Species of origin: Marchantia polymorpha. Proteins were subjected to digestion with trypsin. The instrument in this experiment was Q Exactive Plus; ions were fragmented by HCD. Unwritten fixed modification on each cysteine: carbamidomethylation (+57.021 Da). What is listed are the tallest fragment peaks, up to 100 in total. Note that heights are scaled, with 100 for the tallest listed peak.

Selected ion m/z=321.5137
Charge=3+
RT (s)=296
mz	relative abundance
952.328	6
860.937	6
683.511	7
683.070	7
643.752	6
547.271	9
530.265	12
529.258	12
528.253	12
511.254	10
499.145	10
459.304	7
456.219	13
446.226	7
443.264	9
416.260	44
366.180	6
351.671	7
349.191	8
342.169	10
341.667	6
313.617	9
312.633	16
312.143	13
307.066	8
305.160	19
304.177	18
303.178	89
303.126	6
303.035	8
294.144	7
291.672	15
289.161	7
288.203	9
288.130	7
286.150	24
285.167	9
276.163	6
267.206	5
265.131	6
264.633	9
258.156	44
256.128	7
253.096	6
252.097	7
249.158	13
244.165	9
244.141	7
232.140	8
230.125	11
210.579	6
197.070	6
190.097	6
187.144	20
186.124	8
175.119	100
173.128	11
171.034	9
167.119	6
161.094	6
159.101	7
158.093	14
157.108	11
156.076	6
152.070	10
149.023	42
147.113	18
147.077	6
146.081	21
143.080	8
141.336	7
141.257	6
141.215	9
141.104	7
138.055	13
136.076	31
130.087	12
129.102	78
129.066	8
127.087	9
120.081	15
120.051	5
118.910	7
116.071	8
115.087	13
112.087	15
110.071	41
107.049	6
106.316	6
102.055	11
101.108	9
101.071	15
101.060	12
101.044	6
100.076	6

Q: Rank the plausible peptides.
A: KTESTLQR (prob. 95%)

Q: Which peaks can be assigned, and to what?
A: 101.071 = immonium Q | 101.108 = a1 | 102.055 = immonium E | 112.087 = immonium R-NH3 | 157.108 = y1-H2O | 158.093 = y1-NH3 | 175.119 = y1 | 265.131 = b5-H2O++ | 285.167 = y2-H2O | 286.150 = y2-NH3 | 303.178 = y2 | 342.169 = b3-NH3 | 416.260 = y3 | 446.226 = b4 | 529.258 = b5-H2O | 547.271 = b5

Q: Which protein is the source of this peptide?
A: Conserved oligomeric Golgi complex subunit 2 (AXG93_2852s1110, A0A176WM95), residues 741 to 748 (other genes whose proteins hold it: 1).